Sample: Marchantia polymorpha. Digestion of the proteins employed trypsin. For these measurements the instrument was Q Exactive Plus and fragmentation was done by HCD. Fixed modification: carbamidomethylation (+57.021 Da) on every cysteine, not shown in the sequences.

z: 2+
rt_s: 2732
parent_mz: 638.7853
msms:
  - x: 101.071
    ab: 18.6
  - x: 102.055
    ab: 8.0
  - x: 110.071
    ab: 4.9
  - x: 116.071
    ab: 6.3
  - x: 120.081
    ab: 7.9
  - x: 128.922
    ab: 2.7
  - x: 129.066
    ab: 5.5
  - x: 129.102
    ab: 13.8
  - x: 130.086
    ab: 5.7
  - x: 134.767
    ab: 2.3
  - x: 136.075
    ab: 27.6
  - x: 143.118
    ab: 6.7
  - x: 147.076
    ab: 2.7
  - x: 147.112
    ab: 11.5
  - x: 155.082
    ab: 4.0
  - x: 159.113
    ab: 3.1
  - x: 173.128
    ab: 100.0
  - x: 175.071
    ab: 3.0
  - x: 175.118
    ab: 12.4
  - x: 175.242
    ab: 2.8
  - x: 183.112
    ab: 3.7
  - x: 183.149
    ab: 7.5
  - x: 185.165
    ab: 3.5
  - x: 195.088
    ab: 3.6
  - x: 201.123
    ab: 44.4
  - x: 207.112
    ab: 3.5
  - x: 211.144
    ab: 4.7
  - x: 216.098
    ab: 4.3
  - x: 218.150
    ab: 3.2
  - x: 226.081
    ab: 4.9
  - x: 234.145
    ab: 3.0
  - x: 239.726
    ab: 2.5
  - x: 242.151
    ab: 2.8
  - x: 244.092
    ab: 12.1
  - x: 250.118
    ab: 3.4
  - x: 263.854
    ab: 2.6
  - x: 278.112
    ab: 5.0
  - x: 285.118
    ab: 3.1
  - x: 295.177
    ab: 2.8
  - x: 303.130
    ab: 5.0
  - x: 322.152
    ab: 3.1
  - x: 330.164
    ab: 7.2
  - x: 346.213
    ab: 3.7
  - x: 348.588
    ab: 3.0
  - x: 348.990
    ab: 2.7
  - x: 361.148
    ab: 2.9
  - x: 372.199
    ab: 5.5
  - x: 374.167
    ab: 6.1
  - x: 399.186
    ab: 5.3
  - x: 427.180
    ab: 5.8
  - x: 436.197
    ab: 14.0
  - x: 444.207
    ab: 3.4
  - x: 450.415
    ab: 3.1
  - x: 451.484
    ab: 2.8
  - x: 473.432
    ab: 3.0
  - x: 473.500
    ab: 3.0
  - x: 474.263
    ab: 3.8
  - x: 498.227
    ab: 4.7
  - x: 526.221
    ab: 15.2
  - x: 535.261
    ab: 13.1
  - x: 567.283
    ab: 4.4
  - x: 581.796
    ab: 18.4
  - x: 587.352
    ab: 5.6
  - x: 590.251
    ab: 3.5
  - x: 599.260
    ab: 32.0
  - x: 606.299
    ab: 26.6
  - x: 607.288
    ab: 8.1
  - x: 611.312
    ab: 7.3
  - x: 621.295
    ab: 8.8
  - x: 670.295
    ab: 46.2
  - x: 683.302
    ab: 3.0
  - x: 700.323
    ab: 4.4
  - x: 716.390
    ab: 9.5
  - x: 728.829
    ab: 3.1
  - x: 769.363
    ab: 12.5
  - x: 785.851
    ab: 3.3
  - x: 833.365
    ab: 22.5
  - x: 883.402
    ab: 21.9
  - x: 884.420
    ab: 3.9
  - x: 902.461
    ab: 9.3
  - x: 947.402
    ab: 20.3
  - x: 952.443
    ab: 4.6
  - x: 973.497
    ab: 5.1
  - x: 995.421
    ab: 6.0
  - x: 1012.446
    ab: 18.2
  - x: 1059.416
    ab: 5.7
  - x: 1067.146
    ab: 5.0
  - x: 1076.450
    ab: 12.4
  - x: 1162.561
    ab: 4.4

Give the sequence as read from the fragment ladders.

A precursor at m/z 638.7853 with charge 2+ means a neutral mass of 1275.556 Da.

y-ion series, C-terminus onward, starting at 19.018 (water plus a proton):
y1 175.118: +156.100 = R
y2 322.152: +147.034 = M(+15.99)
y3 436.197: +114.045 = N
y4 599.260: +163.063 = Y
y5 670.295: +71.035 = A
y6 833.365: +163.070 = Y
y7 947.402: +114.037 = N
y8 1076.450: +129.048 = E
Interval from the last y ion to the full peptide (MH+): 200.11 = a mass that would fit L/I + S, or T + V

b ladder (N-terminus first), start = proton (1.007):
b2 201.123: +200.116 = a mass that would fit L/I + S, or T + V
b3 330.164: +129.041 = E
b4 444.207: +114.043 = N

Reading, N- to C-terminus: [gap 200.116]ENYAYNM(ox)R (unresolved stretches are given as masses).

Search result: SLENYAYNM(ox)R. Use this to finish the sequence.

- SL: calculated 200.116, observed 200.116
The whole peptide comes to 1275.555 Da, against 1275.556 measured.

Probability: 0.99
Ions assigned: 175.118 y1 | 322.152 y2 | 436.197 y3 | 599.260 y4 | 670.295 y5 | 833.365 y6 | 947.402 y7 | 1076.450 y8 | 201.123 b2 | 330.164 b3 | 444.207 b4 | 372.199 y3-CH4SO | 535.261 y4-CH4SO | 606.299 y5-CH4SO | 769.363 y6-CH4SO | 883.402 y7-CH4SO | 1012.446 y8-CH4SO | 1059.416 y8-NH3 | 183.112 b2-H2O | 427.180 b4-NH3 | 590.251 b5-NH3 | 173.128 a2 | 216.098 int EN-CO | 226.081 int EN-H2O | 244.092 int EN | 250.118 int NY-CO | 278.112 int NY | 102.055 imm. E | 136.075 imm. Y